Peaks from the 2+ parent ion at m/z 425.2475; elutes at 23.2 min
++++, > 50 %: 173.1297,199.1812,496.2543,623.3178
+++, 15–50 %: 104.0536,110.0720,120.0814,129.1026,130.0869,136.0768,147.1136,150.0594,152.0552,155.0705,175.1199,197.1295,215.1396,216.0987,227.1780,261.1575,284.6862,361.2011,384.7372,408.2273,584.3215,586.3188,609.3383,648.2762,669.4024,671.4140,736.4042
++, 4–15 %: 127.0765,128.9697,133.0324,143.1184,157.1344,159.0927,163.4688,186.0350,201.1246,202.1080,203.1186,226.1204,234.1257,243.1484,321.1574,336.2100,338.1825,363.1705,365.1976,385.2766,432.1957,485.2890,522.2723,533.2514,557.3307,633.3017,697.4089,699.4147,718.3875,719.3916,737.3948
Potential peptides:
  ILTNFNK - near certain, 99%
Calculated monoisotopic mass: 848.4756 Da
Explained intensity: 35%
Backbone bonds with an ion: 6 of 6
Order not fixed by the main ion series: none
Labelled peaks: 120.08: Imm-F; 129.10: y1-H2O; 130.09: y1-NH3; 147.11: y1; 199.18: a2; 227.18: b2; 243.15: y2-H2O; 261.16: y2; 363.17: internal-TNF; 408.23: y3; 522.27: y4; 623.32: y5; 718.39: y6-H2O; 736.40: y6

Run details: The specimen is from Saccharomyces cerevisiae. Experimental condition: material: mitochondria; genotype: wild type; method: Orbitrap Exploris 480, DDA positive mode. Enzymatic digestion was performed using trypsin. Fragmentation method: HCD.